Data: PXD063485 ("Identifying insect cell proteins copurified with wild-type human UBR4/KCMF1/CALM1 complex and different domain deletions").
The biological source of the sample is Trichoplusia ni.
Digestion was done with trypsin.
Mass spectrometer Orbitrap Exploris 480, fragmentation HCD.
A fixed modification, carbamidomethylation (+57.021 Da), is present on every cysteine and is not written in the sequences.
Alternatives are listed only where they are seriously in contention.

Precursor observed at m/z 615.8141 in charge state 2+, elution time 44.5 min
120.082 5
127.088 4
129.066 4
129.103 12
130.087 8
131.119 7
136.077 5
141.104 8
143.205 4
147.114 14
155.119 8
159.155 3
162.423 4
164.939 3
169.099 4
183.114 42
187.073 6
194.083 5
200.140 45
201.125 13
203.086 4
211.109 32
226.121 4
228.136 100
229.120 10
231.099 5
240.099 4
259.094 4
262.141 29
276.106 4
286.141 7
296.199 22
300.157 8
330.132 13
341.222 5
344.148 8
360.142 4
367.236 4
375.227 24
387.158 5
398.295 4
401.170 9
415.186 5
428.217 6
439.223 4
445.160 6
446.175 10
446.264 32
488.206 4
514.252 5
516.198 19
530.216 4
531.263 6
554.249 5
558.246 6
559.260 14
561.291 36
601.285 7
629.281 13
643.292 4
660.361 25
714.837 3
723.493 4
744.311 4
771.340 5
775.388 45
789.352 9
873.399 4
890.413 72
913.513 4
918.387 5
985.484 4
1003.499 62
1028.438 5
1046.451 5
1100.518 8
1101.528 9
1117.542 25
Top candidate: LNLDDVDALDK, very strong, 99%
Modifications: none; Molecular formula: C52H87N13O21; Calculated monoisotopic mass: 1229.6139 Da; Intensity explained: 68%; Bond coverage: 10 of 10; Protein match: Inner centromere protein A isoform X1 (LOC113502905, A0A7E5WIE1); Organism: Trichoplusia ni; Observed mass: 1229.614 Da; Stretches of unproven order: none
Peaks accounted for: 129.103 (y1-H2O) | 130.087 (y1-NH3) | 147.114 (y1) | 187.073 (internal DA) | 200.140 (a2) | 201.125 (internal LD-CO) | 211.109 (b2-NH3) | 228.136 (b2) | 229.120 (internal LD) | 262.141 (y2) | 286.141 (internal VDA) | 300.157 (internal DAL) | 330.132 (internal DDV) | 341.222 (b3) | 344.148 (internal LDD) | 375.227 (y3) | 401.170 (internal DVDA) | 415.186 (internal DALD) | 439.223 (b4-NH3) | 445.160 (internal DDVD) | 446.264 (y4) | 554.249 (b5-NH3) | 561.291 (y5) | 660.361 (y6) | 775.388 (y7) | 890.413 (y8) | 985.484 (y9-H2O) | 1003.499 (y9) | 1100.518 (y10-NH3) | 1101.528 (y10-NH3 isotope) | 1117.542 (y10)